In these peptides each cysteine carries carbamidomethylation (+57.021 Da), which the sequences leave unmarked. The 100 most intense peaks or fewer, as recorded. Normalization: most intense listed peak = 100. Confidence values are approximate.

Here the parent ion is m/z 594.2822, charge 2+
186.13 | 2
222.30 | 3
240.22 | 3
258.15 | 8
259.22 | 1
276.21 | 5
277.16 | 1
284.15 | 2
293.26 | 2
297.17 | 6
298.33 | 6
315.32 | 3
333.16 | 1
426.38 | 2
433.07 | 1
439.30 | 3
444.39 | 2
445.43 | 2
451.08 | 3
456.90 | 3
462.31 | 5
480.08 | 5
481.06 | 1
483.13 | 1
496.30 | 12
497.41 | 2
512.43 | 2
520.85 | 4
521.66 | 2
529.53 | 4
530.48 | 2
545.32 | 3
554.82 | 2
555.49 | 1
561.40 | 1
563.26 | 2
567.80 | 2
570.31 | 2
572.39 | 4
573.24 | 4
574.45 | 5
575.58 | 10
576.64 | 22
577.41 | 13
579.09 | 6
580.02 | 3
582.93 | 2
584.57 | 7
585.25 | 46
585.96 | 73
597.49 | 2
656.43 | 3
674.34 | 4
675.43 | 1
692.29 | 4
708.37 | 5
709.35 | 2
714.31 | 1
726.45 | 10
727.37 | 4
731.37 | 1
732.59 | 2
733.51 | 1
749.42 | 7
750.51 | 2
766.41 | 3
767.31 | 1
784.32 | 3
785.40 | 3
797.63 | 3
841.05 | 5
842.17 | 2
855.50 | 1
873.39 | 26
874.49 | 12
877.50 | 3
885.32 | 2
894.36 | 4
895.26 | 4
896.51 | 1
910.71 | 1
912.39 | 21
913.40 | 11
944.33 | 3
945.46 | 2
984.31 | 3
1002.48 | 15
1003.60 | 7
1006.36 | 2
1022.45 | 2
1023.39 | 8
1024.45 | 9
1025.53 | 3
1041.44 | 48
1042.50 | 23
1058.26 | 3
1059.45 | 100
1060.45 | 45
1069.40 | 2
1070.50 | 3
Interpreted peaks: 258.15 y2-H2O; 276.21 y2; 297.17 b3-H2O; 315.32 b3; 439.30 y3; 462.31 b4; 496.30 y4; 497.41 y4 13C; 563.26 a5; 585.25 prec-H2O++; 674.34 b6-H2O; 675.43 b6-H2O 13C; 692.29 b6; 708.37 y6-H2O; 726.45 y6; 727.37 y6 13C; 749.42 b7; 750.51 b7 13C; 873.39 y7; 874.49 y7 13C; 894.36 b8-H2O; 912.39 b8; 913.40 b8 13C; 1002.48 y8; 1003.60 y8 13C; 1023.39 b9-H2O; 1024.45 b9-NH3; 1025.53 b9-NH3 13C; 1041.44 b9; 1042.50 b9 13C; 1059.45 y9; 1060.45 y9 13C
Hits: {"KGEFETGYEK": 0.99}
Modifications: none
Elemental formula: C53H78N12O19
Precursor mass error: -0.6 ppm
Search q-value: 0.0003

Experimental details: Organism: Oryza sativa. Recorded for this sample: material: undifferentiated cultured cells; extract: tryptic digest. Proteolysis was carried out with trypsin. MS used: LTQ Orbitrap. Fragments were measured at unit resolution, so match them within 0.5 m/z.